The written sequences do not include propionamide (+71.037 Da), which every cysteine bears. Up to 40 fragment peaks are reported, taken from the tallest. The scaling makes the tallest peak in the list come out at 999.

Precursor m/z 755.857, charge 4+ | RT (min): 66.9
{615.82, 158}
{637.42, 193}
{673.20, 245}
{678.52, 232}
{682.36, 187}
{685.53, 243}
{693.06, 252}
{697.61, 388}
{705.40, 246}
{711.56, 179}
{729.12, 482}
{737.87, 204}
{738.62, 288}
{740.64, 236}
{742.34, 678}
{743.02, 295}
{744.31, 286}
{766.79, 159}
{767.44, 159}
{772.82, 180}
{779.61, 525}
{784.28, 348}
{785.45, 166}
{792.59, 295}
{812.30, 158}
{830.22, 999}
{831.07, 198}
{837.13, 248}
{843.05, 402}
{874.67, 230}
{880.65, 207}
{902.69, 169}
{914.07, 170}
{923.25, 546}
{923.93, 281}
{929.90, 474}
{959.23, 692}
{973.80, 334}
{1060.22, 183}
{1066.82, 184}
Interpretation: TDFINNPSWTWTTTEQDIGSHTIEAR
Reliability: highly likely, 90%
Mods: none
Theoretical neutral mass: 3019.3948 Da
Explained intensity: 30%
Backbone bonds with an ion: 7 of 25
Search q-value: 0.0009
Residues the ladder does not order: T1-N6, S8-T10, E15-R26
Peak assignments:
{615.82, 158} [n/a]
{637.42, 193} [n/a]
{673.20, 245} [n/a]
{678.52, 232} [y12^2]
{682.36, 187} [n/a]
{685.53, 243} [n/a]
{693.06, 252} [n/a]
{697.61, 388} [n/a]
{705.40, 246} [b6]
{711.56, 179} [n/a]
{729.12, 482} [y13^2]
{737.87, 204} [n/a]
{738.62, 288} [n/a]
{740.64, 236} [y19^3]
{742.34, 678} [n/a]
{743.02, 295} [n/a]
{744.31, 286} [n/a]
{766.79, 159} [n/a]
{767.44, 159} [n/a]
{772.82, 180} [n/a]
{779.61, 525} [y14^2]
{784.28, 348} [n/a]
{785.45, 166} [n/a]
{792.59, 295} [n/a]
{812.30, 158} [n/a]
{830.22, 999} [y15^2]
{831.07, 198} [n/a]
{837.13, 248} [n/a]
{843.05, 402} [n/a]
{874.67, 230} [n/a]
{880.65, 207} [n/a]
{902.69, 169} [n/a]
{914.07, 170} [n/a]
{923.25, 546} [y16^2]
{923.93, 281} [n/a]
{929.90, 474} [n/a]
{959.23, 692} [n/a]
{973.80, 334} [y17^2 or y25^3]
{1060.22, 183} [n/a]
{1066.82, 184} [n/a]

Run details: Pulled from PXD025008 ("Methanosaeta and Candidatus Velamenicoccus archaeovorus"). Sample conditions: run type: fraction series; organism: Methanosaeta and Candidatus Velamenicoccus archaeovorus (enrichment culture); material: cells; medium: methanogenic medium with limonene as carbon source; fraction: gel slice 02. The digestion used trypsin. Instrument = LTQ Orbitrap Velos; fragmentation = CID. Fragment tolerance: 0.5 m/z.